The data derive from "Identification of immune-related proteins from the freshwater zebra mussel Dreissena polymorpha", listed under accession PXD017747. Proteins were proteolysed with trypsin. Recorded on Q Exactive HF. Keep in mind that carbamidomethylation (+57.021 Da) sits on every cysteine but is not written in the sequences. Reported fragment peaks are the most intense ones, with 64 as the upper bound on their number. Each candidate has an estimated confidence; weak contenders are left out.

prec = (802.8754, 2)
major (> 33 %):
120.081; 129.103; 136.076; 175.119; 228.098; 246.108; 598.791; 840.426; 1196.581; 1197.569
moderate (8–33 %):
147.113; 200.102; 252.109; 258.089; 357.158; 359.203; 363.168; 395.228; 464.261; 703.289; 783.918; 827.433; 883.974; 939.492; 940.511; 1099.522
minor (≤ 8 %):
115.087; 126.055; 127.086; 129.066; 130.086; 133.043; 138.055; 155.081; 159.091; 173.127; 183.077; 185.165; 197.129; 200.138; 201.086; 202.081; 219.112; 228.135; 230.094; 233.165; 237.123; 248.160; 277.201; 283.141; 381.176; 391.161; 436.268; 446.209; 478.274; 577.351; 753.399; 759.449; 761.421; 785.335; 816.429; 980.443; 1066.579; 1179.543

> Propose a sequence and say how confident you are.
SGTYPCVSMQVFTK - confident

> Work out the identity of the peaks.
imm(F) at 120.081, y1-H2O at 129.103, y1-NH3 at 130.086, imm(C(cam)) at 133.043, imm(Y) at 136.076, y1 at 147.113, int QV-CO at 200.138, b3-H2O at 228.098, int QV at 228.135, int PC-CO at 230.094, b3 at 246.108, y2 at 248.160, int PC at 258.089, int PCV at 357.158, b4-H2O at 391.161, y3 at 395.228, int VSMQ at 446.209, y10^2 at 598.791, int PCVSMQ at 703.289, y6 at 753.399, y7 at 840.426, y8 at 939.492, y9 at 1099.522, y10-NH3 at 1179.543, y10 at 1196.581

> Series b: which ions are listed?
b3.